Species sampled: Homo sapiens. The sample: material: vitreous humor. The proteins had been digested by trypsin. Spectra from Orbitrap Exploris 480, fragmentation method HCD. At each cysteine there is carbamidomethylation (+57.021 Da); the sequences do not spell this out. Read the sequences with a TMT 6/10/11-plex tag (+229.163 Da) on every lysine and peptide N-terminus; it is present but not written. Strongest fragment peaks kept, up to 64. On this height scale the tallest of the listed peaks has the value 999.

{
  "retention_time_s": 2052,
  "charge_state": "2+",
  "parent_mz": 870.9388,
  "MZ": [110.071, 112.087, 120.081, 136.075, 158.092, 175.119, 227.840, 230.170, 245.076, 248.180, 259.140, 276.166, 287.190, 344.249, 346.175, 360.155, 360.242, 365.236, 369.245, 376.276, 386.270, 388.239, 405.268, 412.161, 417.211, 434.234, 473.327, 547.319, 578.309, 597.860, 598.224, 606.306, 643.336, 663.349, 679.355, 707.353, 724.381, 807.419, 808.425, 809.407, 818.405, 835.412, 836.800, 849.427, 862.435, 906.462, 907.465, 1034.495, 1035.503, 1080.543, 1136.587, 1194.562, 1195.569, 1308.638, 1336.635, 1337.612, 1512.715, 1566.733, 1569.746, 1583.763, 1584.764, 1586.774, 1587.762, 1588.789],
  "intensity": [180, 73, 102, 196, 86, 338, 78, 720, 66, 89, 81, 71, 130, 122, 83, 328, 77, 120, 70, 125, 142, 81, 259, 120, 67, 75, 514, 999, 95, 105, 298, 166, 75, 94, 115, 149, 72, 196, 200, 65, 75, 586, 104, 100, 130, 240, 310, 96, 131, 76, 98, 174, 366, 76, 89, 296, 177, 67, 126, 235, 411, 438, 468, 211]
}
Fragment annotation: {"112.09": "immonium R-17", "120.08": "immonium F", "158.09": "y1-17", "175.12": "y1", "230.17": "cleaved tag", "259.14": "y2-17", "276.17": "y2", "287.19": "b1", "346.18": "y3-17", "360.16": "internal PFD", "360.24": "a2", "388.24": "b2", "417.21": "y4-17", "434.23": "y4", "547.32": "y5", "578.31": "a3", "606.31": "b3", "679.36": "a4", "707.35": "b4", "807.42": "a5", "808.43": "a5 isotope", "809.41": "y7", "835.41": "b5", "862.44": "precursor-17^2", "906.46": "y8", "1194.56": "b8"}
Peptide candidates:
#1 GTW[Dioxidation]TQPFDLASTR: 0.90
Modifications: dioxidation on W3
Theoretical neutral mass: 1739.8682 Da
Mass error: -2.9 ppm
Explained intensity: 45%
Bonds covered: 10 of 12
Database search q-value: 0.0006
From protein: Corticosteroid-binding globulin (SERPINA6, P08185)
Species: Homo sapiens